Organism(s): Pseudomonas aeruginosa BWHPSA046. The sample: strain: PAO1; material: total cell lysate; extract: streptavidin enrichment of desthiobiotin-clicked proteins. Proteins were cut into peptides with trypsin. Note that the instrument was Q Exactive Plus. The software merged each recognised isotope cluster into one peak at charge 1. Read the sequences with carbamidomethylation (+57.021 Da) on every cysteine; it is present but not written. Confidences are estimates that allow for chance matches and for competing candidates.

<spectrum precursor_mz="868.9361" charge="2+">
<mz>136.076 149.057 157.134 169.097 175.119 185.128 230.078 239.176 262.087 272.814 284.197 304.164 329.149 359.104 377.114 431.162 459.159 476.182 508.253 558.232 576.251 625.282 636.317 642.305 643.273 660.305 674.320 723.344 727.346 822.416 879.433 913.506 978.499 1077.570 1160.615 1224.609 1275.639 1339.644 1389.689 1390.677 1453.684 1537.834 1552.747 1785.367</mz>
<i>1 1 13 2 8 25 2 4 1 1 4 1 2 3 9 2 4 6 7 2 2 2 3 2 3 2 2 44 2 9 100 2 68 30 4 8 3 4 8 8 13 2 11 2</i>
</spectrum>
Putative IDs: {"ALVNN[Deamidated]M[Oxidation]VVGVSQGFER": "80%", "ALVN[Deamidated]NM[Oxidation]VVGVSQGFER": "15%"}
Too few site-determining ions to place the modification firmly.
Species: Pseudomonas aeruginosa; Neutral mass: 1735.858 Da
Fragment ions (best match): y8 at 879.433; y9 at 978.499; y6 at 723.344; y10 at 1077.570; b2 at 185.128; y13 at 1453.684; a2 at 157.134; y14 at 1552.747; int(NN[Deamidated]M[Oxidation]) at 377.114; y7 at 822.416; y1 at 175.119; y11 at 1224.609; y13-CH4SO at 1389.689; y4 at 508.253; int(VNN[Deamidated]M[Oxidation]) at 476.182; y11-CH4SO at 1160.615; b3 at 284.197; y12 at 1339.644; y5 at 636.317; b6-NH3 at 643.273; y12-CH4SO at 1275.639; int(VNN[Deamidated]) at 329.149; y13++ at 727.346; int(NN[Deamidated]) at 230.078; b6 at 660.305; y2 at 304.164